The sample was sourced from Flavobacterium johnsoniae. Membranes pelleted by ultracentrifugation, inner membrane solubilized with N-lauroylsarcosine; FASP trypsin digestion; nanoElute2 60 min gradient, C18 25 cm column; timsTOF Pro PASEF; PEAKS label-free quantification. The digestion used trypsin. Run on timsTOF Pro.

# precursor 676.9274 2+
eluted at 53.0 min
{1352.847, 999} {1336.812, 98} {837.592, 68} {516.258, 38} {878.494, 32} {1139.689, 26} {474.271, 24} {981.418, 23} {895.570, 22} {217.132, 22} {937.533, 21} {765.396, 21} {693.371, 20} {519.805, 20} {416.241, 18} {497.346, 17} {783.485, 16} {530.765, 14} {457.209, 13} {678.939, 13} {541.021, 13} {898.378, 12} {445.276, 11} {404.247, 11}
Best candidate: RMLDLPILILR
Estimated confidence: uncertain
Measured neutral mass: 1351.840 Da
Ion assignments:
- 837.592: y7
- 516.258: b4
- 497.346: y4-NH3
- 1352.847: precursor